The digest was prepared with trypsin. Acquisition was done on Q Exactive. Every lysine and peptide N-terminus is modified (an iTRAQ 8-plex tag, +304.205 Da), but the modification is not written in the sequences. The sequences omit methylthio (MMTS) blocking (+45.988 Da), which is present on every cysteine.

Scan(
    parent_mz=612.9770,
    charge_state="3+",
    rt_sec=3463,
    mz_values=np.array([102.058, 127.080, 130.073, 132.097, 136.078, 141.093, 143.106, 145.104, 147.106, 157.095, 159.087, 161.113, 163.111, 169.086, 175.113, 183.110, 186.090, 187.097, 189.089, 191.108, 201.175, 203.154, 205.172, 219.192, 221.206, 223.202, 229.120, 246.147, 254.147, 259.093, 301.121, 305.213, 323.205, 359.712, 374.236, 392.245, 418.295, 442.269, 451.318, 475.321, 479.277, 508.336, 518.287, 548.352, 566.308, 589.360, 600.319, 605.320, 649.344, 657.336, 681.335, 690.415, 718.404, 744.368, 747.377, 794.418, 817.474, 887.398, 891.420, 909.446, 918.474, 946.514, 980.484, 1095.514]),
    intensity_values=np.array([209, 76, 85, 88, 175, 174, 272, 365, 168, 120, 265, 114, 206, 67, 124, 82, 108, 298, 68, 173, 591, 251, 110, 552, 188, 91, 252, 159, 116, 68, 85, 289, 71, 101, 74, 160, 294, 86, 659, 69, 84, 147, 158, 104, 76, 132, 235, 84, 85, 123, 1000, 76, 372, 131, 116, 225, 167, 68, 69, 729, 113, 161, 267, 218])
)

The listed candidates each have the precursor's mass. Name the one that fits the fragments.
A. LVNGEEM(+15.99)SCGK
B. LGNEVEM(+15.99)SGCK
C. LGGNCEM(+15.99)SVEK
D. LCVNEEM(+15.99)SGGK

B

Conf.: almost certain, 99%
Assigned peaks:
m/z 305.213: cleaved tag
m/z 418.295: b1+
m/z 451.318: y1+
m/z 475.321: b2+
m/z 589.360: b3+
m/z 600.319: y2+
m/z 657.336: y3+
m/z 718.404: b4+
m/z 744.368: y4+
m/z 817.474: b5+
m/z 946.514: b6+